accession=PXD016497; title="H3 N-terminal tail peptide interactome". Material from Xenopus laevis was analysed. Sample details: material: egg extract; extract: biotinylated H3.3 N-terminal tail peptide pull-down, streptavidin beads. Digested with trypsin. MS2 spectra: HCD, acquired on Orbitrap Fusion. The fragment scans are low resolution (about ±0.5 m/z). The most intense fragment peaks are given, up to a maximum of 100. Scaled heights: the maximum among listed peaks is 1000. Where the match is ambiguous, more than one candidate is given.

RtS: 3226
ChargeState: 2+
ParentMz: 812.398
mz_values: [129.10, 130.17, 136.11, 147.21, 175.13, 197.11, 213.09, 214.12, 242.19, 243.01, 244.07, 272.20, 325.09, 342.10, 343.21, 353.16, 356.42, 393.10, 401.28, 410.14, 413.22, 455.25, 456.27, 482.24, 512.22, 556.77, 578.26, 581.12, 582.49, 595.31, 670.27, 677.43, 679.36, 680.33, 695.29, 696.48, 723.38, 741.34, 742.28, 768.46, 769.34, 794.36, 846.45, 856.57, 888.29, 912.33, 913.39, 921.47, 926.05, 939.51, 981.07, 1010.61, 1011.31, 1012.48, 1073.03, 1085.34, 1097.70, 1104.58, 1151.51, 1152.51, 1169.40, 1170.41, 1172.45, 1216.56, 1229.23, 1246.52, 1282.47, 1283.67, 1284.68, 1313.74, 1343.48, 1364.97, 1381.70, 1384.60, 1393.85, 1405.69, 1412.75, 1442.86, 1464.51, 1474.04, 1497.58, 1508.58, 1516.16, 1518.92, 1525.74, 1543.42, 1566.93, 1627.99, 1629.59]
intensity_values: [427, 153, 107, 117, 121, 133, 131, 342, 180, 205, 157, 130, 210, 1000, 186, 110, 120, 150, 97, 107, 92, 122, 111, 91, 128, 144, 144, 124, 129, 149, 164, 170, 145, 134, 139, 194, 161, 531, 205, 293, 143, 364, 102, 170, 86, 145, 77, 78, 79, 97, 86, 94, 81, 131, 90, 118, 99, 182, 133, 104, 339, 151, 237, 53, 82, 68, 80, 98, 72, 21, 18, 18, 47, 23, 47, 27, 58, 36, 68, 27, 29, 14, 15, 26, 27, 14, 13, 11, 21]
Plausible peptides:
- VNQIGTVTESLEAC(diox)K 85%
Mods: dioxidation on C14
Chemical formula: C66H114N18O27S
Calculated mass: 1622.7822 Da
Matched intensity: 41%
Cleavages seen: 9 of 14
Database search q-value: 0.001
Labelled peaks: y1-H2O = 129.10, y1 = 147.21, b2-NH3 = 197.11, b2 = 214.12, b3-NH3 = 325.09, b3 = 342.10, y3 = 353.16, b4 = 455.25, y4 = 482.24, b5 = 512.22, y10^2 = 556.77, y5-NH3 = 578.26, y5 or b6-H2O = 595.31, b7-NH3 = 695.29, y7-NH3 = 794.36, y8 = 912.33, y8 iso1 = 913.39, y9 = 1011.31, b10-NH3 = 1012.48, y11-H2O = 1151.51, y11-H2O iso1 = 1152.51, y11 = 1169.40, y11 iso1 = 1170.41, y12 = 1282.47